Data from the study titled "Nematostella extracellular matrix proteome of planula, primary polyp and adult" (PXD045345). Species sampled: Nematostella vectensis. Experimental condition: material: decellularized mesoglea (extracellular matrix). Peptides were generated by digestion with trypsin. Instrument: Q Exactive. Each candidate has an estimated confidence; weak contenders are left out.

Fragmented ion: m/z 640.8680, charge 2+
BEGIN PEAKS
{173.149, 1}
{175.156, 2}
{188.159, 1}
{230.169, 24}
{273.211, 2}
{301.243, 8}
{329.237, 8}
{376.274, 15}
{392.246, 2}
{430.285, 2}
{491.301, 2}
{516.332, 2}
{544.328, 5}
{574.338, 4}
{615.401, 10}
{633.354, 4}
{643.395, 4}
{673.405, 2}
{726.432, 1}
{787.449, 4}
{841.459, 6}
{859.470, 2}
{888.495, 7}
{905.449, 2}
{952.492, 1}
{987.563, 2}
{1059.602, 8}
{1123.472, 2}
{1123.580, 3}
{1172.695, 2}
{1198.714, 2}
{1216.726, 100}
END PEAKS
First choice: (tmt)-VTNVM(ox)DK(tmt)
ID confidence: 99%
Molecular formula: C49[13C]8H99N11[15N]2O17S
Precursor mass error: +0.2 ppm
Share of listed intensity explained: 45%
Organism: Nematostella vectensis
Order not shown by the fragments: none
Assignments: 376.274 [y1], 491.301 [y2], 952.492 [y6], 329.237 [b1], 430.285 [b2], 544.328 [b3], 643.395 [b4], 905.449 [b6], 574.338 [y3-CH4SO], 673.405 [y4-CH4SO], 787.449 [y5-CH4SO], 888.495 [y6-CH4SO], 726.432 [b5-CH4SO], 841.459 [b6-CH4SO], 301.243 [a1], 516.332 [a3], 615.401 [a4], 230.169 [whole tag]